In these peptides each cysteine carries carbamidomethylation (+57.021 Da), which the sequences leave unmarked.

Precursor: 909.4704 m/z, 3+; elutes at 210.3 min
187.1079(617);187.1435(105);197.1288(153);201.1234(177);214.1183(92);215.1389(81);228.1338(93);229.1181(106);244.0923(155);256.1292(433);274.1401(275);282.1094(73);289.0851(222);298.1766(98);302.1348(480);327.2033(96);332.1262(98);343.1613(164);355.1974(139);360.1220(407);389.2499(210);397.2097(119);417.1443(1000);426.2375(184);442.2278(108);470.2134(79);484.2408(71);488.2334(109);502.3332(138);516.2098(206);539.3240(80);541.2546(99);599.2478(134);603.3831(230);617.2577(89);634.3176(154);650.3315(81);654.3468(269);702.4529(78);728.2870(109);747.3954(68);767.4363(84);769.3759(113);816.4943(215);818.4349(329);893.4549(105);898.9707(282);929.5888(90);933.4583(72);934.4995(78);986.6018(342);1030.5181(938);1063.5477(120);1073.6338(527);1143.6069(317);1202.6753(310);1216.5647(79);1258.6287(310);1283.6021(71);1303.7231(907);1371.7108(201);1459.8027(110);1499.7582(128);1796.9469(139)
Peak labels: 187.1079 is b2+; 256.1292 is b3-H2O+; 274.1401 is b3+; 298.1766 is int PSL; 302.1348 is int SVD; 327.2033 is int LNV; 343.1613 is int DLN; 355.1974 is b4-H2O+; 397.2097 is int IPDA; 426.2375 is int PSLQ; 442.2278 is int VDLN; 484.2408 is int PDALS; 488.2334 is b5+; 634.3176 is y5+; 654.3468 is int PSLQID; 747.3954 is y6+; 818.4349 is y7+; 898.9707 is y16++; 933.4583 is y8+; 1030.5181 is y9+; 1143.6069 is y10+; 1258.6287 is y11+; 1371.7108 is y12+; 1499.7582 is y13+; 1796.9469 is y16+
What it could be:
#1 SVSVDLNVDPSLQIDIPDALSERDK selected as M+1	90%
Elemental formula: C116H193N31O44
Theoretical neutral mass: 2724.3818 Da
Explained intensity: 45%
Bonds covered: 13 of 24
From protein: Sorting nexin-5 (SNX5, Q9Y5X3)
Location: 20-44
Order not shown by the fragments: S1-V2, V4-D5, L6-D9, P10-L12, S21-K25

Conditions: Sampled organism(s): Homo sapiens. The proteins had been digested by trypsin. Fragmentation method: HCD.